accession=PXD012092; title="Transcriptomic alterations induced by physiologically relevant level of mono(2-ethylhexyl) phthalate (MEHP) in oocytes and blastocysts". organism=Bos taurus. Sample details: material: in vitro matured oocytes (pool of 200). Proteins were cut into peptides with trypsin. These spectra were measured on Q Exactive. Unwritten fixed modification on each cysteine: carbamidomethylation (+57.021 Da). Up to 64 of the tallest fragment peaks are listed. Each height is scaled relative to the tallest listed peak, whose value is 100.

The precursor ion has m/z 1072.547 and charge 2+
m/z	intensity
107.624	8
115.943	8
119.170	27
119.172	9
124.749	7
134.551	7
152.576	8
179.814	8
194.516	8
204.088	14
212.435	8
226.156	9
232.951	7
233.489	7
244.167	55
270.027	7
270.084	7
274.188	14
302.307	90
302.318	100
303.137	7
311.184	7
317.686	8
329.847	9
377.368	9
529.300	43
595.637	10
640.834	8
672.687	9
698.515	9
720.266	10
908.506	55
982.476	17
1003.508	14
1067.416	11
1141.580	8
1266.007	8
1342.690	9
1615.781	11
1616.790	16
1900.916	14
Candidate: GPRPPNQQQPIEGTDGVEPK (90%)
Modified residues: none; Calculated monoisotopic mass: 2143.0658 Da; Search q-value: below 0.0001; Residues whose order the peaks leave open: G1-R3, P4-Q9, P10-E12, G13-D15, G16-E18, P19-K20
Marked peaks:
| m/z | ion |
|---|---|
| 226.156 | y_2-H2O |
| 244.167 | y_2 |
| 311.184 | b_3 |
| 529.300 | y_5 |
| 1003.508 | b_9 |
| 1141.580 | y_11 |
| 1342.690 | b_12 |
| 1615.781 | b_15 |
| 1616.790 | b_15 M+1 |
| 1900.916 | b_18 |